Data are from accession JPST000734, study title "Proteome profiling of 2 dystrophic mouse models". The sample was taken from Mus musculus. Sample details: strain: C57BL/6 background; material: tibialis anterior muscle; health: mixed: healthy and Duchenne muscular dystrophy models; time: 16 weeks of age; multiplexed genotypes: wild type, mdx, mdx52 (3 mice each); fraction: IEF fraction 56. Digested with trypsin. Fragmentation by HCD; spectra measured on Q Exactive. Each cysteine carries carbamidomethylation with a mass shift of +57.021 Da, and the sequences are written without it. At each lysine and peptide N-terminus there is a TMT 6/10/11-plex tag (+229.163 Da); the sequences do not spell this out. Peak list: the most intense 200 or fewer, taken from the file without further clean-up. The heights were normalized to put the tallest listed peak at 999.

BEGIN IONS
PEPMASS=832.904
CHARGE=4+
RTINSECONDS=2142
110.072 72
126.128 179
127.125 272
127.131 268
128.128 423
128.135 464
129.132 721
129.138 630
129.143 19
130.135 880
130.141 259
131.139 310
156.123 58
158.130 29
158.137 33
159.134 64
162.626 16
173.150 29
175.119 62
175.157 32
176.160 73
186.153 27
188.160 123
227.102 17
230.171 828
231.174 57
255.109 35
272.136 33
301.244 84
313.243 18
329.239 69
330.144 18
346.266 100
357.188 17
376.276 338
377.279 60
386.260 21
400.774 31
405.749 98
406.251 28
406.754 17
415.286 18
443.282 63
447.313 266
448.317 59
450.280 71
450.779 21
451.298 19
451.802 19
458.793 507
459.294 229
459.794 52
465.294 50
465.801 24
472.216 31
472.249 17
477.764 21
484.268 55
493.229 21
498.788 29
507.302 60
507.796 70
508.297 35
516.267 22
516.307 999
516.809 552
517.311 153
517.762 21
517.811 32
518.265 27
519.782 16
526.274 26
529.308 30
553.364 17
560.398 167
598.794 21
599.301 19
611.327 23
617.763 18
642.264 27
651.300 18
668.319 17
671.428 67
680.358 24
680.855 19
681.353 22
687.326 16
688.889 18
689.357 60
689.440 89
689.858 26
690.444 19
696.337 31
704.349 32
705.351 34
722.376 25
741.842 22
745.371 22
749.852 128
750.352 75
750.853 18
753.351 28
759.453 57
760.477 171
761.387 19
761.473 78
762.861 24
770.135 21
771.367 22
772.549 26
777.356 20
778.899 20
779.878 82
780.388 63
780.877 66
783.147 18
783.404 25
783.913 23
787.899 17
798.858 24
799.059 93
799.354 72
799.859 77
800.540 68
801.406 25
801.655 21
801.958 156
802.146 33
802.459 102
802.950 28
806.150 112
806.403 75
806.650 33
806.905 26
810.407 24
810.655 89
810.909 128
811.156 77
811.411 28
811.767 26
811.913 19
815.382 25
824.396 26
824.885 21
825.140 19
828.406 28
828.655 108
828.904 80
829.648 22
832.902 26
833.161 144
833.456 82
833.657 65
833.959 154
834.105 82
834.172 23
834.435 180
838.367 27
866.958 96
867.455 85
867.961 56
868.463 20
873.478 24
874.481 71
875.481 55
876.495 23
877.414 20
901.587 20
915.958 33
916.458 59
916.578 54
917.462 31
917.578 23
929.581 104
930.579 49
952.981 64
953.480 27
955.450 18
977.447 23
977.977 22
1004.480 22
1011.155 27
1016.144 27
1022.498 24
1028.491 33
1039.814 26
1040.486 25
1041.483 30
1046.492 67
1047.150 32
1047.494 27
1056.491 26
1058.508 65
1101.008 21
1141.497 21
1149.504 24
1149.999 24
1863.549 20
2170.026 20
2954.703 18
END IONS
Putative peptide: VNKECCHGDLLECADDRAELAK with a calcium ion in place of two protons (+37.947 Da); the site is not settled
How sure: high
Protein match: Albumin (Alb, P07724)
Protein positions: 265-286
Identified fragments: 376.276 (y1); 447.313 (y2); 560.398 (y3); 689.440 (y4); 760.477 (y5); 916.578 (y6); 458.793 (y6^2); 516.307 (y7^2); 689.357 (y10^2); 866.958 (y13^2); 1040.486 (y16^2); 750.853 (y21^4); 329.239 (b1); 443.282 (b2); 800.540 (b3); 400.774 (b3^2); 929.581 (b4); 465.294 (b4^2); 798.858 (b9^2); 1149.504 (b15^2); 671.428 (y4-18); 450.280 (y6-17^2); 507.302 (y7-18^2); 507.796 (y7-17^2); 801.406 (y12-18^2); 301.244 (a1); 415.286 (a2); 772.549 (a3); 901.587 (a4); 828.406 (precursor-18^4); 828.655 (precursor-17^4); 832.902 (precursor^4); 272.136 (int. DR); 357.188 (int. RAE); 472.216 (int. DRAE); 761.387 (int. NKEC); 110.072 (immonium H); 230.171 (intact tag); 126.128 (tag reporter); 127.125 (tag reporter); 127.131 (tag reporter); 128.128 (tag reporter); 128.135 (tag reporter); 129.132 (tag reporter); 129.138 (tag reporter); 129.143 (tag reporter); 130.135 (tag reporter); 130.141 (tag reporter); 131.139 (tag reporter); 231.174 (intact tag 13C); 377.279 (y1 13C); 448.317 (y2 13C); 450.779 (y6-17^2 13C); 459.294 (y6^2 13C); 459.794 (y6^2 13C2); 508.297 (y7-17^2 13C); 516.809 (y7^2 13C); 517.311 (y7^2 13C2); 517.811 (y7^2 13C3); 689.858 (y10^2 13C); 690.444 (y4 13C); 828.904 (precursor-17^4 13C); 867.455 (y13^2 13C); 867.961 (y13^2 13C2); 868.463 (y13^2 13C3); 917.578 (y6 13C); 930.579 (b4 13C); 1149.999 (b15^2 13C)